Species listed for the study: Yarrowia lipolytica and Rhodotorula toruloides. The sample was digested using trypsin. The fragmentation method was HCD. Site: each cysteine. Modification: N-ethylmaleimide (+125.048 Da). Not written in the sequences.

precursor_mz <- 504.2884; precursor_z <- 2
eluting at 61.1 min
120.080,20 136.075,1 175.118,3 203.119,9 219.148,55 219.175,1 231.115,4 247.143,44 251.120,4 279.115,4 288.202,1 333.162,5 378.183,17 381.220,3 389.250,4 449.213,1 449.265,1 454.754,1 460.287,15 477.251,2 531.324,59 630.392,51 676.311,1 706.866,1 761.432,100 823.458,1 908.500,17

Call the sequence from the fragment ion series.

The precursor at m/z 504.2884, charge 2+, has a neutral mass of 1006.562 Da.

y-ion ladder, read starting at the C-terminus, from H2O plus a proton (19.018):
y1 175.118: +156.100 = R
y2 288.202: +113.084 = L/I
y3 389.250: +101.048 = T
y4 460.287: +71.037 = A
y5 531.324: +71.037 = A
y6 630.392: +99.068 = V
y7 761.432: +131.040 = M
y8 908.500: +147.068 = F
Step from the final y ion to the whole peptide (MH+): 99.07 = V

b ladder, read from the N-terminal end, beginning with a proton (1.007):
b2 247.143: +246.136 = maybe F + V; order not shown
b3 378.183: +131.040 = M
b4 477.251: +99.068 = V

The matching sequence is VFMVAATLR, which has a calculated mass of 1006.563 Da. Telling L from I takes more than these masses.

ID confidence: confident
Peak identities:
m/z 120.080: F immonium
m/z 175.118: y1
m/z 203.119: int MV-CO
m/z 219.148: a2
m/z 231.115: int MV
m/z 247.143: b2
m/z 251.120: int FM-CO
m/z 279.115: int FM
m/z 288.202: y2
m/z 378.183: b3
m/z 381.220: y7^2
m/z 389.250: y3
m/z 454.754: y8^2
m/z 460.287: y4
m/z 477.251: b4
m/z 531.324: y5
m/z 630.392: y6
m/z 761.432: y7
m/z 908.500: y8